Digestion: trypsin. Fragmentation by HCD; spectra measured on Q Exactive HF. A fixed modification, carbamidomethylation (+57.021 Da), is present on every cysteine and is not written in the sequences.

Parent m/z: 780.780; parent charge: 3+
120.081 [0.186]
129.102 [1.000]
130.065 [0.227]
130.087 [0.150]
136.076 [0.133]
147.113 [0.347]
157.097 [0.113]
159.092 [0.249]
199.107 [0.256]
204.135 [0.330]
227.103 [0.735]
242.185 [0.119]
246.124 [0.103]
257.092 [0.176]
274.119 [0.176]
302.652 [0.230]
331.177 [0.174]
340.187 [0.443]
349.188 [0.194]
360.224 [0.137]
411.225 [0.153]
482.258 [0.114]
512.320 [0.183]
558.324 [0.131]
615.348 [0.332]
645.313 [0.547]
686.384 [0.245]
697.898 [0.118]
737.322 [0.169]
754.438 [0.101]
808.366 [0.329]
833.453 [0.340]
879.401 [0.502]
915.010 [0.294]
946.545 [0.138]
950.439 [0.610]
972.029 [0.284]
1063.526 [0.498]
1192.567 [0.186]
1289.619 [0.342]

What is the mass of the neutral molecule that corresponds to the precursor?
It is 2339.318 Da, since (m/z − 1.00728) × 3 gives that value.

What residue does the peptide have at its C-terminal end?
Lysine, i.e. K.

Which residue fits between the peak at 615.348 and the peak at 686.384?
A residue mass of 71.037, that of alanine (A), matches the observed gap of 71.036.

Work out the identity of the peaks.
- y1, 147.113
- y2, 204.135
- y4, 360.224
- y6, 558.324
- y7, 615.348
- y8, 686.384
- y9, 833.453
- y10, 946.545
- y18++, 915.010
- y19++, 972.029
- b2, 157.097
- b5, 512.320
- b13++, 697.898
- b14++, 754.438
- y1-NH3, 130.087
- a2, 129.102
- a3, 242.185
- internal PT, 199.107
- imm F, 120.081

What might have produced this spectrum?
VGLKNPNRPIASFIFAGPTGVGK
Probability correct: 0.99

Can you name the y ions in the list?
y1, y2, y4, y6, y7, y8, y9, y10, y18 and y19.

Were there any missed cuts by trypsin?
1: after K4.

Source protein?
Clp R domain-containing protein (LOC100825356, I1ITH3), residues 625 to 647.

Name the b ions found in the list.
b2, b5, b13 and b14.